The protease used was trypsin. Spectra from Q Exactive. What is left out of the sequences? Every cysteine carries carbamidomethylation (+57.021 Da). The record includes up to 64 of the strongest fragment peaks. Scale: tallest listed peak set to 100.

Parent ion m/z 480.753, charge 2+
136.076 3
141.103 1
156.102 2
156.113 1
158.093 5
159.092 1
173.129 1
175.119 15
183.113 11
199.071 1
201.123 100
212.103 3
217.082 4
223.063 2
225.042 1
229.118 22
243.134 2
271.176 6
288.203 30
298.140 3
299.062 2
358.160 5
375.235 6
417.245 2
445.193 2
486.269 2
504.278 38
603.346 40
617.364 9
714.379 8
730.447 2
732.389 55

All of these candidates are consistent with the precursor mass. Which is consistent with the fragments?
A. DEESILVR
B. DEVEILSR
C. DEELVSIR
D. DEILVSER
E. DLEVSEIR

(E)
For the b and y ions, the match counts are 1 for A, 3 for B, 3 for C, 3 for D and 8 for E.

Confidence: very high, 99%
What each peak is: {"158.093": "y1-NH3", "175.119": "y1", "199.071": "int SE-H2O", "201.123": "a2", "217.082": "int SE", "229.118": "b2", "243.134": "int LE", "271.176": "y2-NH3", "288.203": "y2", "358.160": "b3", "417.245": "y3", "445.193": "int EVSE", "486.269": "y4-H2O", "504.278": "y4", "603.346": "y5", "714.379": "y6-H2O", "732.389": "y6"}